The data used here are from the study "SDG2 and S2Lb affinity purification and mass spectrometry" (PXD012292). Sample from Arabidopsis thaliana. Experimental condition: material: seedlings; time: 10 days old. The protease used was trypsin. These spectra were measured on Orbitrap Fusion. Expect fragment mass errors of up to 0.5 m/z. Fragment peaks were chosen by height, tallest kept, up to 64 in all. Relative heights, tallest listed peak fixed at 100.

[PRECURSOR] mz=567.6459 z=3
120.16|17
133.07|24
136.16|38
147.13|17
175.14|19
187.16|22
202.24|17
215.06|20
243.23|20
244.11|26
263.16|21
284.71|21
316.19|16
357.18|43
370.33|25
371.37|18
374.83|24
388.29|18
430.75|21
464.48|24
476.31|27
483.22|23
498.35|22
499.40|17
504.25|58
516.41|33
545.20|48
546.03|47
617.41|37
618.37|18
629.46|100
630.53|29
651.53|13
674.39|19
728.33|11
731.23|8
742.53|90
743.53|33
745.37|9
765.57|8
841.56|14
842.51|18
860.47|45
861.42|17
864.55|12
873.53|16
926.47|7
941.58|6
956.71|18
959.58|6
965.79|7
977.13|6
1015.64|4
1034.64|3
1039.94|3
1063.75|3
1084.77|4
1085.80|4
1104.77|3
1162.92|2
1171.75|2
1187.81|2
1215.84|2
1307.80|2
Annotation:
imm(F) 120.16
y1 147.13
b2 or y2-17 243.23
b4 357.18
y3-18 370.33
y3 388.29
b9^2 430.75
a5 476.31
y4-18 498.35
b5 504.25
y4 516.41
b6 617.41
b6 13C 618.37
y5 629.46
y5 13C 630.53
b7 674.39
y6 742.53
y6 13C 743.53
b8 745.37
y7 841.56
b9 860.47
b9 13C 861.42
b10-18 941.58
y8 956.71
b10 959.58
y10 1084.77
Top hit: [+42.0106]-AEGGFLGADVILQQLK
Posterior probability: 90%
Formula: C77H125N19O24 | Backbone bonds with an ion: 11 of 15 | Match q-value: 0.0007 | Measured neutral mass: 1699.916 Da | Residues whose order the peaks leave open: A1-G4, Q14-L15